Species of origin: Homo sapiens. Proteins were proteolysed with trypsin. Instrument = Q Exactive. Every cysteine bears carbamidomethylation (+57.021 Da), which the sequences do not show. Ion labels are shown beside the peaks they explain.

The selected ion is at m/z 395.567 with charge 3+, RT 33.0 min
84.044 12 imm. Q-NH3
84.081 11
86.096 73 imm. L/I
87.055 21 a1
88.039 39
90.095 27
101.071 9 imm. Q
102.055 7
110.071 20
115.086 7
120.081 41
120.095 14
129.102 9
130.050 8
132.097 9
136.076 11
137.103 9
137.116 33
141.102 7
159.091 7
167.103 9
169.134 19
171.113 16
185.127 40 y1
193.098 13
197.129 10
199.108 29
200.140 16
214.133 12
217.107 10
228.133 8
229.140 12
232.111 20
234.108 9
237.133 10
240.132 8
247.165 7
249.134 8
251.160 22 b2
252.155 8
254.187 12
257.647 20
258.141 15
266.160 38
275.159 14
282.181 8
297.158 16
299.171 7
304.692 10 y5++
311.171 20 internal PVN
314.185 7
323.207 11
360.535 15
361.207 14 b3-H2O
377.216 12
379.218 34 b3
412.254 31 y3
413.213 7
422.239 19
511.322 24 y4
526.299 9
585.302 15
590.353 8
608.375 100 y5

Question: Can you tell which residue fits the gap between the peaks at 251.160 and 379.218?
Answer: The step is 128.058; glutamine (Q) has residue mass 128.059 and matches it.

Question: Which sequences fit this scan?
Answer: NK[+8.0142]QPTPVNIR[+10.0083]
Confidence: firm, 99%

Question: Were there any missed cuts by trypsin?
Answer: No, none.

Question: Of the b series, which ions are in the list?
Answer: b2 and b3.